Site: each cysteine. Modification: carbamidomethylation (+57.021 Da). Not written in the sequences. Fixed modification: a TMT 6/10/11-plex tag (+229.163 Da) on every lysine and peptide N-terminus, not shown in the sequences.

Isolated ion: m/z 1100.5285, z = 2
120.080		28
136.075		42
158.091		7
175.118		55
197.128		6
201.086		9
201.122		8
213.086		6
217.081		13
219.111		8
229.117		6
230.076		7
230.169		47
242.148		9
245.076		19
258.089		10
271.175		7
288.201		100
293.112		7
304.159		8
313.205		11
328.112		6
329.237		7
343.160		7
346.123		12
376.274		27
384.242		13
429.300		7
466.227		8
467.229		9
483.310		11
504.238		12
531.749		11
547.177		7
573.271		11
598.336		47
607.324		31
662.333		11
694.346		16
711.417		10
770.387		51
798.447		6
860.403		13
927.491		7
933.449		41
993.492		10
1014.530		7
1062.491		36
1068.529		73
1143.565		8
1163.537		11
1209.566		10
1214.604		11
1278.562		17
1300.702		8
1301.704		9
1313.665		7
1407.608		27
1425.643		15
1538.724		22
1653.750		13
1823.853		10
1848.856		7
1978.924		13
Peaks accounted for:
120.080  imm(F)
158.091  y1-NH3
175.118  y1
230.169  tag ion
271.175  y2-NH3
288.201  y2
328.112  int(ESE-H2O)
346.123  int(ESE)
384.242  b2-CH4SO
483.310  b3-CH4SO
598.336  b4-CH4SO
662.333  b4
694.346  y6
711.417  b5-CH4SO
798.447  b6-CH4SO
927.491  b7-CH4SO
993.492  y9
1014.530  b8-CH4SO
1068.529  prec-CH4SO²⁺
1143.565  b9-CH4SO
1209.566  y11
1214.604  b10-CH4SO
1313.665  b11-CH4SO
1425.643  y13
1538.724  y14
1653.750  y15
1823.853  y17
1848.856  b16-CH4SO
Potential peptides:
1. M(+15.99)AVDISESEAVESGFDIR - very high, 99%
Monoisotopic mass: 2199.0568 Da; Explained intensity: 52%; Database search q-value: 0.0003; Measured neutral mass: 2199.042 Da

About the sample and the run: Peptides were produced with trypsin as the protease. Fragmentation = HCD.